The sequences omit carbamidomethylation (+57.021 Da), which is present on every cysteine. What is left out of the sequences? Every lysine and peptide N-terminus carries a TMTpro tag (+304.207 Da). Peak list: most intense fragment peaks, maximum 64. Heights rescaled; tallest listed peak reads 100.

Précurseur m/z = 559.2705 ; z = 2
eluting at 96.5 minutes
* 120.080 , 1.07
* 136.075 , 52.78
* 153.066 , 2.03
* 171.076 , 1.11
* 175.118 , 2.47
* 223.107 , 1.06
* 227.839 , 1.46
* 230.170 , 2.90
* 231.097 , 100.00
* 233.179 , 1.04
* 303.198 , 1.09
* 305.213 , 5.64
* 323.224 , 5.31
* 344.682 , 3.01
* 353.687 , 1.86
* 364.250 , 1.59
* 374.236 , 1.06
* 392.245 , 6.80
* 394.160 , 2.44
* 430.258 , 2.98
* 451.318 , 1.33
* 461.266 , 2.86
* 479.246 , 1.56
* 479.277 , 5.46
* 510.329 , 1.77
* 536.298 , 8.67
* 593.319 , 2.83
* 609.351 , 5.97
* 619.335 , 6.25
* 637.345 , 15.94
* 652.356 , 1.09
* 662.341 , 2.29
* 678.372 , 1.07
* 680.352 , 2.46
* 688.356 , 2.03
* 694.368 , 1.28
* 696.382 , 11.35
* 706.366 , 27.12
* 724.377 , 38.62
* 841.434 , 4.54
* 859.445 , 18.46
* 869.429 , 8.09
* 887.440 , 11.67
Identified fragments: [(136.075, "immonium Y"), (231.097, "y2"), (305.213, "whole tag"), (364.250, "a1"), (392.245, "b1"), (394.160, "y3"), (461.266, "b2-H2O"), (479.277, "b2"), (536.298, "b3"), (609.351, "a4"), (619.335, "b4-H2O"), (637.345, "b4"), (696.382, "a5"), (706.366, "b5-H2O"), (724.377, "b5"), (859.445, "a6"), (869.429, "b6-H2O"), (887.440, "b6")]
Likeliest peptide: SSGTSYPD
Conf.: 0.99
PTMs: only the fixed ones; Formula: C41[13C]7H73N9[15N]2O19; Mass error: +0.4 ppm; Explained intensity: 87%; Bonds covered: 6 of 7; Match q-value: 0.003; Source protein: Serine protease 1 (PRSS1, P00760); Protein's organism: Bos taurus; Precursor neutral mass: 1116.526 Da; Order not shown by the fragments: P7-D8

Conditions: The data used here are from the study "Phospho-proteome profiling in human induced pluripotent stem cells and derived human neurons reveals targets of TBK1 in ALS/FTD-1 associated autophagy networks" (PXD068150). The sample derives from Homo sapiens. Sample conditions: method: TMTpro 18-plex, Orbitrap HCD MS2. Proteins were subjected to digestion with trypsin. Fragmentation: HCD.